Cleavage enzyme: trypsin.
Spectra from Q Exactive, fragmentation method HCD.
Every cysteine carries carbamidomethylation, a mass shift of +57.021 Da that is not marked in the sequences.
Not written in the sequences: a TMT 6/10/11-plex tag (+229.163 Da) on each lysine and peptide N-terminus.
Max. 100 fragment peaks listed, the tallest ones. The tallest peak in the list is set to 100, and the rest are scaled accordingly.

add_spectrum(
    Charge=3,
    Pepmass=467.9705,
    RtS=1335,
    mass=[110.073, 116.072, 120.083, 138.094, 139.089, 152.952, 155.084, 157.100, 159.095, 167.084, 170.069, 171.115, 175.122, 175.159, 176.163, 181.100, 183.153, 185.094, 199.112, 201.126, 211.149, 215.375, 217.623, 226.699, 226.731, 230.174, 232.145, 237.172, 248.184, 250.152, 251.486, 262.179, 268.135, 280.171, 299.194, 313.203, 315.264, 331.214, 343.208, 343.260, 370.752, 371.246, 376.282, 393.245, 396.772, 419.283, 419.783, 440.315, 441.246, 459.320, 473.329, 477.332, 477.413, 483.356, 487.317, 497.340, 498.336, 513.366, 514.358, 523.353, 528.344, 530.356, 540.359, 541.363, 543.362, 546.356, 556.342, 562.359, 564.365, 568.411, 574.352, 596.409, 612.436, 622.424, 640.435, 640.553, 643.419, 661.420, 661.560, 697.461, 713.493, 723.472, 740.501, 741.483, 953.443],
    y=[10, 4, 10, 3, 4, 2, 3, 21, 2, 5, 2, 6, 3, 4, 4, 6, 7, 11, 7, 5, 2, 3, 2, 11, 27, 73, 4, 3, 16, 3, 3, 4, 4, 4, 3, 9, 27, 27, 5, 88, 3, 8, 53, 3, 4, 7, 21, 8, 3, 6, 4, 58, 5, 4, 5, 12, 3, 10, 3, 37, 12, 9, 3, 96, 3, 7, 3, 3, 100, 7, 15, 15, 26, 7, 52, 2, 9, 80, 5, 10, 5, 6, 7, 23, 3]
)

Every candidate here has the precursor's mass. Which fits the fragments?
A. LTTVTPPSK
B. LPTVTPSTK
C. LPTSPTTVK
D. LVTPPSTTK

Answer: B

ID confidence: 0.99
Peaks accounted for:
376.282 y1 +K
477.332 y2 +T
564.365 y3 +S
661.420 y4 +P
331.214 y4^2
343.260 b1 +L
440.315 b2 +P
541.363 b3 +T
640.435 b4 +V
741.483 b5 +T
459.320 y2-18
546.356 y3-18
523.353 b3-18
622.424 b4-18
723.472 b5-18
315.264 a1
513.366 a3
612.436 a4
713.493 a5
157.100 internal PS-28
167.084 internal PS-18
171.115 internal PT-28
181.100 internal PT-18
185.094 internal PS
199.112 internal PT
201.126 internal TV
230.174 cleaved tag